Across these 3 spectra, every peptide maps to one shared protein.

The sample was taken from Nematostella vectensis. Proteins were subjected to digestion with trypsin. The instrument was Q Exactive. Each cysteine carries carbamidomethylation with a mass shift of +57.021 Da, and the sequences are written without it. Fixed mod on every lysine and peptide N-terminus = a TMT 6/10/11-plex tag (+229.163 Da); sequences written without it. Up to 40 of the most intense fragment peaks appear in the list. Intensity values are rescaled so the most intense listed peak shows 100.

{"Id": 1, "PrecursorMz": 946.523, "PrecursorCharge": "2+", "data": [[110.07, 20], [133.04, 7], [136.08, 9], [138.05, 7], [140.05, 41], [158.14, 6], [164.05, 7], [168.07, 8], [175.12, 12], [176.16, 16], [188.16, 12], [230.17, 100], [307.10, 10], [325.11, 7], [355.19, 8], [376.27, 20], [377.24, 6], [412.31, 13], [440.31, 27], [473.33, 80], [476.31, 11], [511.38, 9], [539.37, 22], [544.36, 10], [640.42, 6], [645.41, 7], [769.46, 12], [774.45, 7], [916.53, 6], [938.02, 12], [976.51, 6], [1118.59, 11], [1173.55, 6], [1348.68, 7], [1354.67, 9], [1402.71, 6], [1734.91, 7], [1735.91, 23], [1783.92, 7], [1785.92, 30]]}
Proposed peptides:
  PLVTEFSDETAPK (0.99)
Marked peaks:
m/z 230.17: whole tag
m/z 376.27: y1
m/z 412.31: a2
m/z 440.31: b2
m/z 473.33: y2
m/z 511.38: a3
m/z 539.37: b3
m/z 544.36: y3
m/z 640.42: b4
m/z 645.41: y4
m/z 769.46: b5
m/z 774.45: y5
m/z 916.53: b6
m/z 976.51: y7
m/z 1118.59: b8
m/z 1348.68: b10

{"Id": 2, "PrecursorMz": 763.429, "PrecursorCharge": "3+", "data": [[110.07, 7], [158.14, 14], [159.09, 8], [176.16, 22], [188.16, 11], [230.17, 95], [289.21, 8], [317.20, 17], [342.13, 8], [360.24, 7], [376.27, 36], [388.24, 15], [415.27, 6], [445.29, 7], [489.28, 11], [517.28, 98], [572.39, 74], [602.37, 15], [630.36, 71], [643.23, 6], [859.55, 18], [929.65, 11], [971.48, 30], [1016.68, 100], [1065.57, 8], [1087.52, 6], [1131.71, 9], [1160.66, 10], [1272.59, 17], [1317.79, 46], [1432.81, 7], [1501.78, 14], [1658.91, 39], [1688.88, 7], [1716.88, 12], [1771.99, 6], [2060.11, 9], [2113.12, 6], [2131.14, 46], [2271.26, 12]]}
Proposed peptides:
  SAEIPEDWDSKPVK (0.99)
Marked peaks:
m/z 159.09: Imm-W
m/z 230.17: whole tag
m/z 289.21: a1
m/z 317.20: b1
m/z 342.13: internal PED
m/z 360.24: a2
m/z 376.27: y1
m/z 388.24: b2
m/z 445.29: internal SK
m/z 489.28: a3
m/z 517.28: b3
m/z 572.39: y3
m/z 602.37: a4
m/z 630.36: b4
m/z 643.23: internal PEDWD
m/z 929.65: y4
m/z 971.48: b7
m/z 1016.68: y5
m/z 1131.71: y6
m/z 1272.59: b9
m/z 1317.79: y7
m/z 1432.81: y8
m/z 1658.91: y10
m/z 1688.88: a11
m/z 1716.88: b11
m/z 1771.99: y11

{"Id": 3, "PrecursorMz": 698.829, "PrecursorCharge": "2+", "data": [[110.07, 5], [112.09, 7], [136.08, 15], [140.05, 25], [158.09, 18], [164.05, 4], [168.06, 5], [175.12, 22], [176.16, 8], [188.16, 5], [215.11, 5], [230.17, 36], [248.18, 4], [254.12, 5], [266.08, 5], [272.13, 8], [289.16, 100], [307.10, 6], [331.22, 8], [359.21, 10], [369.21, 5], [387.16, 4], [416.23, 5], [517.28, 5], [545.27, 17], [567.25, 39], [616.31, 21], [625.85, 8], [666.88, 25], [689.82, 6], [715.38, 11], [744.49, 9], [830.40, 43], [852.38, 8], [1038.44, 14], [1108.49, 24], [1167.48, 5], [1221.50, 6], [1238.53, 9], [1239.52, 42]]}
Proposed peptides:
  EGEAVDYN(+0.98)GGR (0.99)
Marked peaks:
m/z 112.09: Imm-R-NH3
m/z 136.08: Imm-Y
m/z 158.09: y1-NH3
m/z 175.12: y1
m/z 215.11: y2-NH3
m/z 230.17: whole tag
m/z 272.13: y3-NH3
m/z 289.16: y3
m/z 331.22: a1
m/z 359.21: b1
m/z 387.16: y4-NH3
m/z 416.23: b2
m/z 517.28: a3
m/z 545.27: b3
m/z 567.25: y5
m/z 616.31: b4
m/z 689.82: prec-H2O++
m/z 715.38: b5
m/z 830.40: b6
m/z 852.38: y8
m/z 1038.44: y10
m/z 1108.49: b8

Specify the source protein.
Protein disulfide-isomerase (NEMVEDRAFT_v1g118540, A7SHH5).

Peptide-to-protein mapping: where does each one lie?
PLVTEFSDETAPK (231-243), SAEIPEDWDSKPVK (354-367), EGEAVDYNGGR (446-456).

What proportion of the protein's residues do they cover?
38/481 residues (8%).